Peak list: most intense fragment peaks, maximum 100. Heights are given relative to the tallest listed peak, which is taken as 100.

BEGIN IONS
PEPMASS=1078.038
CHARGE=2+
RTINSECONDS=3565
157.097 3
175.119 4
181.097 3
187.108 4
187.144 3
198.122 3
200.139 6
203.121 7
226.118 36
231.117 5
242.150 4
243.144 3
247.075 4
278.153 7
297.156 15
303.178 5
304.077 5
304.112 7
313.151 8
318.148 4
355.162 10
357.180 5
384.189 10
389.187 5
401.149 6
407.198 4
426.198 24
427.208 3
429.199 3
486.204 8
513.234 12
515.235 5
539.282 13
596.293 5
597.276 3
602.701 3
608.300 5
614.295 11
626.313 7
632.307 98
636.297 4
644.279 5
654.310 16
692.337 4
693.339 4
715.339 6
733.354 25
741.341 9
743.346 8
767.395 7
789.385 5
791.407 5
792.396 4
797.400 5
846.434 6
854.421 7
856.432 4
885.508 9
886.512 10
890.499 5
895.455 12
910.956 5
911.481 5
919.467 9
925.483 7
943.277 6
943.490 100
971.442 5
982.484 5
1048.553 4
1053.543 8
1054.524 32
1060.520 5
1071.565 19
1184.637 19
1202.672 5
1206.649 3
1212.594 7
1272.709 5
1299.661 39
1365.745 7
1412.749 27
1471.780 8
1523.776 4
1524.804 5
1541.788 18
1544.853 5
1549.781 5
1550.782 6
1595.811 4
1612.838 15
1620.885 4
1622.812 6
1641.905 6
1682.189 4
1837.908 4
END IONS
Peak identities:
  278.153 y2
  407.198 y3
  632.307 y5
  733.354 y6
  846.434 y7
  943.490 y8
  1071.565 y9
  1184.637 y10
  1299.661 y11
  1412.749 y12
  1541.788 y13
  1612.838 y14
  919.467 y16²⁺
  231.117 b2
  318.148 b3
  614.295 b6
  743.346 b7
  856.432 b8
  971.442 b9
  1212.594 b11
  1523.776 b14
  389.187 y3-H2O
  715.339 y6-H2O
  925.483 y8-H2O
  1053.543 y9-H2O
  1054.524 y9-NH3
  1595.811 y14-NH3
  910.956 y16-NH3²⁺
  596.293 b6-H2O
  597.276 b6-NH3
  203.121 a2
  187.108 int. VS
  198.122 int. PQ-CO
  226.118 int. PQ
  242.150 int. IQ
  297.156 int. PQA
  313.151 int. SPQ
  355.162 int. PQE
  384.189 int. SPQA
  426.198 int. PQAE
  429.199 int. AEID
  486.204 int. PQEM
  539.282 int. PQAEI
  654.310 int. PQAEID
Proposed sequence: MVSPQAEIDIQPLTPQEMK
Confidence in the match: near certain
PTMs: none
Molecular formula: C93H155N23O31S2
Calculated mass: 2154.0701 Da
Share of listed intensity explained: 71%
Observed mass: 2154.061 Da
Order not shown by the fragments: M1-V2, P4-Q5, P15-Q16, M18-K19

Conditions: Taxonomy: Maribacter sp. MAR_2009_72. The proteins were cleaved with trypsin. Instrument: Q Exactive HF, HCD.